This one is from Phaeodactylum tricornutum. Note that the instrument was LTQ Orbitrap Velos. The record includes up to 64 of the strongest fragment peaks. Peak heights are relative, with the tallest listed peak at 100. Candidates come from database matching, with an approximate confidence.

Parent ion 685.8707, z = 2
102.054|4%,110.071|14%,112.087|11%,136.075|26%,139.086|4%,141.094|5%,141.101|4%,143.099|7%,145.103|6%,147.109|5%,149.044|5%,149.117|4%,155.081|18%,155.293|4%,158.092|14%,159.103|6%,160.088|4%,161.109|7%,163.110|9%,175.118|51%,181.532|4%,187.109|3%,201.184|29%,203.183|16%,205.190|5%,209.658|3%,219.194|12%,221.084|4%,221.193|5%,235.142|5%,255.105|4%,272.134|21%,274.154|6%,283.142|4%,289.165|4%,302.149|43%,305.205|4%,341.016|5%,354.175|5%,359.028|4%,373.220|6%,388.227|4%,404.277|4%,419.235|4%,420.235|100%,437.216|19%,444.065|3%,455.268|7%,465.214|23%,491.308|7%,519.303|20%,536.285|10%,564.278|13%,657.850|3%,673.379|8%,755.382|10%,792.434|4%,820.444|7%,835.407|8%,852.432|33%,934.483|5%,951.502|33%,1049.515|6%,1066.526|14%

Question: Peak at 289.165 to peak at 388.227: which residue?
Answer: For a gap of 99.062, the match is valine (V), with residue mass 99.068.

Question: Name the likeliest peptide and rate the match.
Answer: (+304.21)-DVPGFYVNR, firm

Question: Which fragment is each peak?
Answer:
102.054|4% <unassigned>,110.071|14% <unassigned>,112.087|11% <immonium R-NH3>,136.075|26% <immonium Y>,139.086|4% <unassigned>,141.094|5% <unassigned>,141.101|4% <unassigned>,143.099|7% <unassigned>,145.103|6% <unassigned>,147.109|5% <unassigned>,149.044|5% <unassigned>,149.117|4% <unassigned>,155.081|18% <PG internal>,155.293|4% <unassigned>,158.092|14% <y1-NH3>,159.103|6% <unassigned>,160.088|4% <unassigned>,161.109|7% <unassigned>,163.110|9% <unassigned>,175.118|51% <y1>,181.532|4% <unassigned>,187.109|3% <unassigned>,201.184|29% <unassigned>,203.183|16% <unassigned>,205.190|5% <unassigned>,209.658|3% <unassigned>,219.194|12% <unassigned>,221.084|4% <unassigned>,221.193|5% <unassigned>,235.142|5% <unassigned>,255.105|4% <unassigned>,272.134|21% <y2-NH3>,274.154|6% <unassigned>,283.142|4% <unassigned>,289.165|4% <y2>,302.149|43% <PGF internal>,305.205|4% <unassigned>,341.016|5% <unassigned>,354.175|5% <unassigned>,359.028|4% <unassigned>,373.220|6% <unassigned>,388.227|4% <y3>,404.277|4% <unassigned>,419.235|4% <unassigned>,420.235|100% <b1>,437.216|19% <unassigned>,444.065|3% <unassigned>,455.268|7% <unassigned>,465.214|23% <PGFY internal>,491.308|7% <a2>,519.303|20% <b2>,536.285|10% <unassigned>,564.278|13% <PGFYV internal>,657.850|3% <unassigned>,673.379|8% <b4>,755.382|10% <y6>,792.434|4% <unassigned>,820.444|7% <b5>,835.407|8% <y7-NH3>,852.432|33% <y7>,934.483|5% <y8-NH3>,951.502|33% <y8>,1049.515|6% <unassigned>,1066.526|14% <unassigned>

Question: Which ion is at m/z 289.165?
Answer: m/z 289.165: y2, the last 2 residues (NR), charge 1+.

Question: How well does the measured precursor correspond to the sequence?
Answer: We calculate m/z 685.8721, so the error is -2.1 ppm.

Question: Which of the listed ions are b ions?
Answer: b1, b2, b4 and b5.